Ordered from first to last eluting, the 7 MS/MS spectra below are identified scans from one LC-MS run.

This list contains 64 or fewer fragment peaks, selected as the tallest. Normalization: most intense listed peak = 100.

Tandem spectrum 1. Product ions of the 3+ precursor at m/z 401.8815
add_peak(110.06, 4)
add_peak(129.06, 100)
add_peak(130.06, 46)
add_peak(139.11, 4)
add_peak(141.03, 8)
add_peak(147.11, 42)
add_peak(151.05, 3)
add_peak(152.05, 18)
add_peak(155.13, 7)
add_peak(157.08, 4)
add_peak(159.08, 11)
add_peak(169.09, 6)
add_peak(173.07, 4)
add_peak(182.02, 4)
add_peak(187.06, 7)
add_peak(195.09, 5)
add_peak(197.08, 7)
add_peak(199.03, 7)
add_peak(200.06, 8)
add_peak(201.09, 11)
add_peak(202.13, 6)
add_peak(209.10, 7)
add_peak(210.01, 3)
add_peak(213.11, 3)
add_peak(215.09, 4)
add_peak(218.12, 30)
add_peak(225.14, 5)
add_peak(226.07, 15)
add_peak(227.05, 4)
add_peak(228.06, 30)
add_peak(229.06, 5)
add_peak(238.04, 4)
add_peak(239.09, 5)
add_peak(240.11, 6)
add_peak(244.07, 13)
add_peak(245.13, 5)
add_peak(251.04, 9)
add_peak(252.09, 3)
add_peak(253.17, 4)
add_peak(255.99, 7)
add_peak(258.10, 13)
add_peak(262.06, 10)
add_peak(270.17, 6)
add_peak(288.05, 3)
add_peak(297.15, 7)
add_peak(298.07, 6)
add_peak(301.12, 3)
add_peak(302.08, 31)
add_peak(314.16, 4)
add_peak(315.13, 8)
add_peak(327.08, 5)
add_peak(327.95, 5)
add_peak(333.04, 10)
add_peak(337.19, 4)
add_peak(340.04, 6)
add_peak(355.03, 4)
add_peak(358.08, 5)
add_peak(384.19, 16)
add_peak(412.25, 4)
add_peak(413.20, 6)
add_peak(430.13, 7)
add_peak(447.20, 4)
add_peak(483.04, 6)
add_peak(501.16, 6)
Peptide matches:
- KGEDKAEIDAK [99%]
Error: +7.0 ppm; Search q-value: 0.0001; Neutral mass: 1202.623 Da
Identified fragments: y1 = 147.11, y2 = 218.12, y3 = 333.04, b4 = 430.13, y1-H2O = 129.06, y2-H2O = 200.06, y2-NH3 = 201.09

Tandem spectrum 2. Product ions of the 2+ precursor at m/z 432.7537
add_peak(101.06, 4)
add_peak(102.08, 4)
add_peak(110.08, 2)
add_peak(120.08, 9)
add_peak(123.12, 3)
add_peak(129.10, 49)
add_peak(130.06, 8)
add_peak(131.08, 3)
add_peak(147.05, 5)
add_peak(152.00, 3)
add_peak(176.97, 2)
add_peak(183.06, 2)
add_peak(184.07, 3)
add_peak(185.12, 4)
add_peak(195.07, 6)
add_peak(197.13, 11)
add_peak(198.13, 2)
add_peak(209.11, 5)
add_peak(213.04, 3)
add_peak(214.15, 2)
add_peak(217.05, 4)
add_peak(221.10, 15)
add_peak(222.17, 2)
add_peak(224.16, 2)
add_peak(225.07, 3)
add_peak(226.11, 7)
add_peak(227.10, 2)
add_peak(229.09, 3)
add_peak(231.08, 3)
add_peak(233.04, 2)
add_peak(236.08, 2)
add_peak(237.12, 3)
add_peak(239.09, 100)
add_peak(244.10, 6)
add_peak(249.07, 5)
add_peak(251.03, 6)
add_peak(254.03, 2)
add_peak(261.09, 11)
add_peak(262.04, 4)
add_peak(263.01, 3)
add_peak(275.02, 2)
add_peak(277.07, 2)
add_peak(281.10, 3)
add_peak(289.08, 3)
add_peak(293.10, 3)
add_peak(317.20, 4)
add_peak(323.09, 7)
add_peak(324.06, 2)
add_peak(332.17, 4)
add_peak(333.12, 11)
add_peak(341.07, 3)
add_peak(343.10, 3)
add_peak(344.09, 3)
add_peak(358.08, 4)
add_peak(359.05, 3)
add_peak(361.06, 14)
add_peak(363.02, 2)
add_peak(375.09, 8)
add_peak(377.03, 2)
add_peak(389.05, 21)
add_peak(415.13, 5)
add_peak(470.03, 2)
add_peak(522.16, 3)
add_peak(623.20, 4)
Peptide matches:
- KITFNNK [90%]
Error: +7.3 ppm; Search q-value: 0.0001; Neutral mass: 863.493 Da
Identified fragments: y1 = 147.05, y2 = 261.09, y3 = 375.09, y4 = 522.16, y5 = 623.20, b3 = 343.10, y1-H2O = 129.10, y2-NH3 = 244.10, b2-H2O = 224.16, b2-NH3 = 225.07, a1 = 101.06, immonium F = 120.08

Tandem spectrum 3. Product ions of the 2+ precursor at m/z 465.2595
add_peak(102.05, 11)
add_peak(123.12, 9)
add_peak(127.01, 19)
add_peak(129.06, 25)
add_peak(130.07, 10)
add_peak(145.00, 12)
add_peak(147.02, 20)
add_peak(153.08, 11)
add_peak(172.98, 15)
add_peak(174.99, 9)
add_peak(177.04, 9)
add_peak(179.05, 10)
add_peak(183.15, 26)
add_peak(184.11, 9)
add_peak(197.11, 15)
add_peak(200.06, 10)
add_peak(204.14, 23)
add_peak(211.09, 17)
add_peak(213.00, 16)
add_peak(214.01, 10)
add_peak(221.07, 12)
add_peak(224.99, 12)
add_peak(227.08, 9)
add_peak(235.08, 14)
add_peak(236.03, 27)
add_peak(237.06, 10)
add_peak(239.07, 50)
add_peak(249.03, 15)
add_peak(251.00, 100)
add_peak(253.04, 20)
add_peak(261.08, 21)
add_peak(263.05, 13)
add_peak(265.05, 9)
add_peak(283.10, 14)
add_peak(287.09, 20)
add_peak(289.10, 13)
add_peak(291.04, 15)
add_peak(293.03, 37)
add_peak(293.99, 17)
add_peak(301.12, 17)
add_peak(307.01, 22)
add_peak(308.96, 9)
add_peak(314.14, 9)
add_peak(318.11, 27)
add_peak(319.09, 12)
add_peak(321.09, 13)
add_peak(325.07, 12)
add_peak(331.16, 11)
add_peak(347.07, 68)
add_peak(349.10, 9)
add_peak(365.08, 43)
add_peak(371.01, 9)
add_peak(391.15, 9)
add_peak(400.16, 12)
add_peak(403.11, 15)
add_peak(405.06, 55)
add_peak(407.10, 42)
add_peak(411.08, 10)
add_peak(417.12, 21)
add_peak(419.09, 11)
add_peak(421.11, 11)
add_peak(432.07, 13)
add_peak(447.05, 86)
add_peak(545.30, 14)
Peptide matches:
- DGNLIVNGK [90%]
Error: +7.1 ppm; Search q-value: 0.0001; Neutral mass: 928.504 Da
Identified fragments: y1 = 147.02, y2 = 204.14, y3 = 318.11, y4 = 417.12, b2 = 172.98, b3 = 287.09, b4 = 400.16, y1-H2O = 129.06, y3-NH3 = 301.12, a2 = 145.00

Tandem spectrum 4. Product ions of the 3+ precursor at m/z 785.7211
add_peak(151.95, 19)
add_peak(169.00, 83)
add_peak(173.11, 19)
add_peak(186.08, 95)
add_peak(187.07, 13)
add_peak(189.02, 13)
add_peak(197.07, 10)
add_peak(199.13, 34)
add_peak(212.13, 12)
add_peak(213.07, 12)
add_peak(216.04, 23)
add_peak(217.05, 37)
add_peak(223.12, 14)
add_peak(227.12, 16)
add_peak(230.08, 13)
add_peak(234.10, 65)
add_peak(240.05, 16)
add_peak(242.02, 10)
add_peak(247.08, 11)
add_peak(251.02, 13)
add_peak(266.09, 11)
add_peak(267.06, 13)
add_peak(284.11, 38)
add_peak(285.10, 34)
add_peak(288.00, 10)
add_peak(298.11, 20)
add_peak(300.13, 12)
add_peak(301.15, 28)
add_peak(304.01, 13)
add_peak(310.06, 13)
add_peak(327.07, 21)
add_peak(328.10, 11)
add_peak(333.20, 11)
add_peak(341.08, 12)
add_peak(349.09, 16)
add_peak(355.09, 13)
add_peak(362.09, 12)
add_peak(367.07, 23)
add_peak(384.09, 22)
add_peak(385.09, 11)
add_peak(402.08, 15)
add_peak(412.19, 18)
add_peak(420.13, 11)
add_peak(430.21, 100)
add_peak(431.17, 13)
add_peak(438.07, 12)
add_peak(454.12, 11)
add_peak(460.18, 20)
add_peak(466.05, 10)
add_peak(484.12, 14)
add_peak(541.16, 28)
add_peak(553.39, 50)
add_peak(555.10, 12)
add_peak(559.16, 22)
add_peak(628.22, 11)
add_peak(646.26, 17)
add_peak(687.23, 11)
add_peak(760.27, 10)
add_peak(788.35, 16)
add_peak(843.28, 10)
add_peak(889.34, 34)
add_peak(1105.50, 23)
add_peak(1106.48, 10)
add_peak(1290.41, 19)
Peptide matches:
- GQDTVGQYSETNSVTTKEPVSK [99%]
Error: +7.5 ppm; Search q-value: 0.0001; Neutral mass: 2354.141 Da
Identified fragments: y2 = 234.10, y3 = 333.20, y4 = 430.21, y5 = 559.16, y6 = 687.23, y7 = 788.35, y8 = 889.34, b2 = 186.08, b3 = 301.15, b4 = 402.08, b21^2 = 1105.50, y2-NH3 = 217.05, y4-H2O = 412.19, b2-NH3 = 169.00, b3-NH3 = 284.11, b4-H2O = 384.09, b5-NH3 = 484.12, y2-H2O or y4^2 = 216.04, b6-NH3 or y5-H2O = 541.16, y4 13C = 431.17

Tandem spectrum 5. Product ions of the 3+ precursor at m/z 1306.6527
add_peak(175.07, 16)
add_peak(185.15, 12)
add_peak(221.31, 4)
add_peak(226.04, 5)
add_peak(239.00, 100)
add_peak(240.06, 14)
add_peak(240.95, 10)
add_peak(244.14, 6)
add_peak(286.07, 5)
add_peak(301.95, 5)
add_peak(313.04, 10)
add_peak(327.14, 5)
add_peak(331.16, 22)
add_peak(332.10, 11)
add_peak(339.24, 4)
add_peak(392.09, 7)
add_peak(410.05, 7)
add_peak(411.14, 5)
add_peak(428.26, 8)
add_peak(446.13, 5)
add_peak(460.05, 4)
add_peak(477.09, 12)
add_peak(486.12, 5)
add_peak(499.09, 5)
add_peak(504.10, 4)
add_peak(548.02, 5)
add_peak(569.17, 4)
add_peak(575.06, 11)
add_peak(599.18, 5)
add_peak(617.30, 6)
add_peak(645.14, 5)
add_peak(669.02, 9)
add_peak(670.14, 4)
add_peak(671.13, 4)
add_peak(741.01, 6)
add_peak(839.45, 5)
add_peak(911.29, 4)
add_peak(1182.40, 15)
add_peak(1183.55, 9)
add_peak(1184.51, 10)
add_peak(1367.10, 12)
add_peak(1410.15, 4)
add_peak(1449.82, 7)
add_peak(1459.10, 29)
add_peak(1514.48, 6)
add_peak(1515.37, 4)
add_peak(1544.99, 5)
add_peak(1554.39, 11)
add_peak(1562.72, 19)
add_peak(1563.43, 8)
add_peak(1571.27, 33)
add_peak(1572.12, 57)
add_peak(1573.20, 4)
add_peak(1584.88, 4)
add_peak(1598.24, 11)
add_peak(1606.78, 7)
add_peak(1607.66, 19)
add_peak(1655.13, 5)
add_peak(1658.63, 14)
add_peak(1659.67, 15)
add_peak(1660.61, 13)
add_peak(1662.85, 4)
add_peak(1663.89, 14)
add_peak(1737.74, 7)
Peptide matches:
- AATTTFLAPQPSPQASGQISGETPVGSGGTSTTKEEDRR [90%]
Error: +8.3 ppm; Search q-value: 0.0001; Neutral mass: 3916.936 Da
Identified fragments: y1 = 175.07, y2 = 331.16, y4 = 575.06, y12^2 = 669.02, y14^2 = 741.01, y27^2 = 1367.10, y28^2 = 1410.15, y29^2 = 1459.10, y31^2 = 1571.27, y32^2 = 1606.78, b3 = 244.14, b34^2 = 1607.66, y2-H2O = 313.04, y16-H2O = 1658.63, y29-H2O^2 = 1449.82, b3-H2O = 226.04, b4-H2O = 327.14, b18-NH3 = 1737.74, b5-H2O or y3-H2O = 428.26, y32-NH3^2 or y32-H2O^2 = 1598.24, y16-H2O 13C = 1659.67

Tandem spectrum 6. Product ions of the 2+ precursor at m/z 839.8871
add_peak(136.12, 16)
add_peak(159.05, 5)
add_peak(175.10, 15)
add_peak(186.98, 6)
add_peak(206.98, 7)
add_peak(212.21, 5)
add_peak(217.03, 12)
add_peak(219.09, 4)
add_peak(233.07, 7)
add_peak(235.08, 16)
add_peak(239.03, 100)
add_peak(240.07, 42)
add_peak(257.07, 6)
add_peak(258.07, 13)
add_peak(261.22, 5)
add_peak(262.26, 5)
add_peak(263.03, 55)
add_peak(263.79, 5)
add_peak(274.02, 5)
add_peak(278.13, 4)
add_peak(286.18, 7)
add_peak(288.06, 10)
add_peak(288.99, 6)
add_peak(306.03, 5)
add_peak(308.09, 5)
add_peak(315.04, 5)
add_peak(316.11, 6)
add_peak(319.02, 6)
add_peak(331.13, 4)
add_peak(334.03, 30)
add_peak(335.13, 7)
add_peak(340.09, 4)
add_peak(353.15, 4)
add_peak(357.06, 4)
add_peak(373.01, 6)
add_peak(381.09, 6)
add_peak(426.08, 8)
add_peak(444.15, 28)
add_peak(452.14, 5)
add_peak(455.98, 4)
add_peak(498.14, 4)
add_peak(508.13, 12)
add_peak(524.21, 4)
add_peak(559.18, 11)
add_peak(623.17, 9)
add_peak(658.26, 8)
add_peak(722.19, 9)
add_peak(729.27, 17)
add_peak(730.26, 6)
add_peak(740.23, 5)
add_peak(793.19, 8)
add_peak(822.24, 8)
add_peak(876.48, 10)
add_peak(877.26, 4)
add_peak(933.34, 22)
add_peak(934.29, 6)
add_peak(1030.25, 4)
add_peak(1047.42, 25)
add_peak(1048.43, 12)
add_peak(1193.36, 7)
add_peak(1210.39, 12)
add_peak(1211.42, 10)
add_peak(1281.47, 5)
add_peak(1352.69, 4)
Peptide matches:
- FDAAYNGFAVDSM[Oxidation]VR [99%]
Error: +8.3 ppm; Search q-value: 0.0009; Neutral mass: 1677.760 Da
Identified fragments: y1 = 175.10, y2 = 274.02, y4 = 508.13, y5 = 623.17, b2 = 263.03, b3 = 334.03, y2-NH3 = 257.07, b3-H2O = 316.11, a2 = 235.08, a3 = 306.03, y6 or b7-NH3 = 722.19, immonium Y = 136.12

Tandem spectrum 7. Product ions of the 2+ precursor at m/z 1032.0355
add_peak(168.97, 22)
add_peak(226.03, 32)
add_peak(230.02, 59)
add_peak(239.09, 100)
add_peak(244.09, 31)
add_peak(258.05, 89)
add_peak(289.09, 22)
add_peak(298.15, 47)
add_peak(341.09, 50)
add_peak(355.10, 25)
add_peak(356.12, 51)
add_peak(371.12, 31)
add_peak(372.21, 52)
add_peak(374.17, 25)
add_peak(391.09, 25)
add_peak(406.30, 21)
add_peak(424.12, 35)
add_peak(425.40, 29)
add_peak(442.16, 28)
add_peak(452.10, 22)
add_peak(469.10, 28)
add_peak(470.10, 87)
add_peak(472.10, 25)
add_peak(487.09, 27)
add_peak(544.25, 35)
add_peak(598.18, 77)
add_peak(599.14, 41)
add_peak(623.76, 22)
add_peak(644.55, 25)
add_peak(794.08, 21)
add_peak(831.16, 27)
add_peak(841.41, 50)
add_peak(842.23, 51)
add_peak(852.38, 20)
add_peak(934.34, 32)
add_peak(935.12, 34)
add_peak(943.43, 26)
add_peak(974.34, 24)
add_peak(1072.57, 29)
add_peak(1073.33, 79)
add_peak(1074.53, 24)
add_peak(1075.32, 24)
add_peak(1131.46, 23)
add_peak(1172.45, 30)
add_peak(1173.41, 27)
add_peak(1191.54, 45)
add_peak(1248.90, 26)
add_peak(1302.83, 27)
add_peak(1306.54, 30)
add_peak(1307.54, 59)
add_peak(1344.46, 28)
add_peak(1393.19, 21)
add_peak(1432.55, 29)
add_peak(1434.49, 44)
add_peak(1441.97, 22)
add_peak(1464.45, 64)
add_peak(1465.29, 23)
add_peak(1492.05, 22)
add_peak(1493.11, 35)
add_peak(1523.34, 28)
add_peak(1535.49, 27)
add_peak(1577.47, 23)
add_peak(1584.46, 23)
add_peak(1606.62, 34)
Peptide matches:
- TQSGLLYQVMTPAEGDKPK [99%]
Error: +7.7 ppm; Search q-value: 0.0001; Neutral mass: 2062.056 Da
Identified fragments: y2 = 244.09, y3 = 372.21, y5 = 544.25, y8 = 841.41, y10 = 1073.33, y11 = 1172.45, b2 = 230.02, b4 = 374.17, y2-H2O = 226.03, y3-NH3 = 355.10, b4-H2O = 356.12, b5-H2O = 469.10, b5-NH3 = 470.10, a3 = 289.09, y4 or b5 = 487.09, y11 13C = 1173.41

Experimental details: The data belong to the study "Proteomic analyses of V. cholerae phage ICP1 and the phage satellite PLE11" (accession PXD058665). Species listed for the study: Vibrio cholerae O1 biovar El Tor str. N16961 and Vibrio phage ICP1_2006_E. Virions purified by micellar extraction, centrifugation and gel filtration; pooled fractions run on SDS-PAGE, lanes cut and trypsin digested in gel; nanoLC C18 140-min gradient, Orbitrap Fusion Lumos data-dependent top-20 MS/MS; PEAKS search. Conditions of this sample: strain: ICP1_2006_Dha_E deltaCRISPR deltacas2-3; material: purified ICP1 virions; genotype: PLE-negative host; treatment: infection with ICP1_2006_Dha_E deltaCRISPR deltacas2-3 at MOI 2.5. The proteins were cleaved with trypsin. Acquisition: HCD on Orbitrap Fusion Lumos. Fragments were measured at unit resolution, so match them within 0.5 m/z.